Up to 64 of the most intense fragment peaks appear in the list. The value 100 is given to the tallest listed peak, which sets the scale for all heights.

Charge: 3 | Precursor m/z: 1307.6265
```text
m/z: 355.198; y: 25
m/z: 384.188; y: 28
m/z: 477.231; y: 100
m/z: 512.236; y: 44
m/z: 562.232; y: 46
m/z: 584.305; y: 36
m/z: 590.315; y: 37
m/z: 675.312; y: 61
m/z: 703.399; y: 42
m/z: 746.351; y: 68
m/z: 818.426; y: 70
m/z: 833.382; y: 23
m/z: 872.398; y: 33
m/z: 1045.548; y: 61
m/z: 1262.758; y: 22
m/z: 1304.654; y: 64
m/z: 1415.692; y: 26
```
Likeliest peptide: [+57.0215]-VGSTC[+57.0215]LASGWGSITPDGLELSDDLQC[+57.0215]VNIDLLSNEK (prob. 40%); other (prob. 60%)
Neutral mass: 3919.858 Da
Peak assignments:
```text
m/z: 355.198; y: 25; assignment: n/a
m/z: 384.188; y: 28; assignment: b4-H2O
m/z: 477.231; y: 100; assignment: y4
m/z: 512.236; y: 44; assignment: int PDGLE
m/z: 562.232; y: 46; assignment: b5
m/z: 584.305; y: 36; assignment: n/a
m/z: 590.315; y: 37; assignment: y5
m/z: 675.312; y: 61; assignment: b6
m/z: 703.399; y: 42; assignment: y6
m/z: 746.351; y: 68; assignment: b7
m/z: 818.426; y: 70; assignment: y7
m/z: 833.382; y: 23; assignment: b8
m/z: 872.398; y: 33; assignment: b9-H2O
m/z: 1045.548; y: 61; assignment: y9
m/z: 1262.758; y: 22; assignment: n/a
m/z: 1304.654; y: 64; assignment: y11
m/z: 1415.692; y: 26; assignment: y12-NH3
```

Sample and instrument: The sample originates from Rattus norvegicus. Sample conditions: method: nanoLC-MS/MS, data-dependent acquisition, label-free. The protease here was trypsin.